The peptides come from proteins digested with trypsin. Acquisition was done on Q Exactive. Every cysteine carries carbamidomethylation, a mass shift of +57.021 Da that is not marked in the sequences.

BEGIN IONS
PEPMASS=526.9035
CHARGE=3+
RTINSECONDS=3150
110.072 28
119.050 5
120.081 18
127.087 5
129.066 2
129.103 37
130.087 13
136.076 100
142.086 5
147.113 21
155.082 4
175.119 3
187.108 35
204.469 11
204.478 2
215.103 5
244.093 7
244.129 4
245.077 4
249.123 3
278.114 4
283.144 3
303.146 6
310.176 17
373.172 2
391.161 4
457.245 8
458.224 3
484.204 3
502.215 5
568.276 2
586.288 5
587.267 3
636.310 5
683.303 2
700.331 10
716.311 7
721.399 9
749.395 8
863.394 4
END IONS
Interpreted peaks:
147.113: y1
310.176: y2
457.245: y3
586.288: y4
700.331: y5
863.394: y6
215.103: b2
458.224: b4
587.267: b5
716.311: b6
129.103: y1-H2O
130.087: y1-NH3
568.276: y4-H2O
683.303: y5-NH3
187.108: a2
244.093: internal NE
244.129: internal KD
245.077: internal DE
278.114: internal YN
373.172: internal KDE
391.161: internal NEF
502.215: internal KDEE
120.081: imm(F)
136.076: imm(Y)
Candidates:
* DVKDEEYNEFYK [high, 99%]
Modified residues: none
Monoisotopic mass: 1577.6886 Da
Mass error: +0.1 ppm
Intensity explained: 76%
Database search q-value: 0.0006
Neutral mass: 1577.689 Da
Order taken from the database: D1-V2, K3-D4